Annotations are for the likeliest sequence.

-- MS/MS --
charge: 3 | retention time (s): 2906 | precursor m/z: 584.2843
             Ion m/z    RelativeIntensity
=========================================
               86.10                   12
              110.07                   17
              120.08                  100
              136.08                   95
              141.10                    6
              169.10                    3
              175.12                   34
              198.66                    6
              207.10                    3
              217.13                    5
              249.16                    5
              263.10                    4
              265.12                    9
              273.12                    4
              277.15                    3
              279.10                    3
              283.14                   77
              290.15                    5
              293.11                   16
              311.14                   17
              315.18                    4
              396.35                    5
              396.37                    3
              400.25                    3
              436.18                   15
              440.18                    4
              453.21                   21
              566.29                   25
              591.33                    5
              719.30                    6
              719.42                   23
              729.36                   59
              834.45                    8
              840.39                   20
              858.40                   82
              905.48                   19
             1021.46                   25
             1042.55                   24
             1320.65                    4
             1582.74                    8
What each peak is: 400.25 y4+; 719.42 y6+ +YR; 834.45 y7+ +D; 905.48 y8+ +A; 1042.55 y9+ +H; 1320.65 y11+ +MF; 1582.74 y13+ +FD; 169.10 b2+ +AP; 141.10 a2+; 110.07 imm H; 120.08 imm F; 136.08 imm Y
Candidate sequences: {"APFDMFHADYRPGVK": "almost certain"}
Theoretical neutral mass: 1749.8297 Da | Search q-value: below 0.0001 | Protein: Chaperone protein HtpG (htpG, A0AAE6M825)
Another precursor seems to contribute: FYEYIYDR [z=2] - 175.12 y1+; 290.15 y2+; 311.14 b2+; 440.18 b3+; 453.21 y3+; 566.29 y4+; 729.36 y5+; 858.40 y6+; 1021.46 y7+

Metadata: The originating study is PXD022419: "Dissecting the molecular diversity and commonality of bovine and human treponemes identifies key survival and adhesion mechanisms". Conditions of this sample: organism: Treponema phagedenis; material: cell pellet. Protein digestion was performed with trypsin. The mass spectrometer was Q Exactive.